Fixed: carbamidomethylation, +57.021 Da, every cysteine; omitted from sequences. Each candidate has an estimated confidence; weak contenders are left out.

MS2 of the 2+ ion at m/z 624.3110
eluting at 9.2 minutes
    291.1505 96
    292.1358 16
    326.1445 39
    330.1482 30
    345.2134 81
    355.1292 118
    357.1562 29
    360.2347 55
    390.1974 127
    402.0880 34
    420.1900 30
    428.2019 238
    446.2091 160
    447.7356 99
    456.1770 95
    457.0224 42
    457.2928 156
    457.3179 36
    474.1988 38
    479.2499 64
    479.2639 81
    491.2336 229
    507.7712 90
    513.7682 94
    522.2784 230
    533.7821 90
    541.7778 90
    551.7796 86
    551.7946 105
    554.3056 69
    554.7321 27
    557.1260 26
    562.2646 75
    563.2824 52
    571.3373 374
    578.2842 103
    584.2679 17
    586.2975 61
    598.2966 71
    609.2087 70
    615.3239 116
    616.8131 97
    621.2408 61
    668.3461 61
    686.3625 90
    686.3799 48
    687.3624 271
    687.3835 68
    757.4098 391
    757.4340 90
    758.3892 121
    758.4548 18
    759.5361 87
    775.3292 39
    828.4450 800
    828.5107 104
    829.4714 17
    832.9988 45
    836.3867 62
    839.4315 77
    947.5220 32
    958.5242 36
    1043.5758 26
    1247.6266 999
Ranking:
#1 FGSQAADNPGKR (99%)
Elemental formula: C52H82N18O18
Theoretical neutral mass: 1246.6054 Da
Error: +1.6 ppm
Intensity explained: 50%
Cleavages seen: 8 of 11
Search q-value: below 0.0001
Species: Arabidopsis thaliana
Stretches of unproven order: F1-G2, G10-R12
Peak annotations:
292.1358 b3
360.2347 y3
420.1900 b4
457.2928 y4
474.1988 b5-17
491.2336 b5
522.2784 y10^2
541.7778 y11-18^2
554.3056 y5-17
562.2646 b6
571.3373 y5
668.3461 y6-18
686.3625 y6
757.4098 y7
828.4450 y8
1247.6266 precursor

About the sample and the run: Origin (species): Arabidopsis thaliana. Sample conditions: material: seedlings; time: 10 days; extract: anti-GFP immunoprecipitation. The digesting enzyme was trypsin. The fragmentation method was CID, and the measurements were made on timsTOF Pro.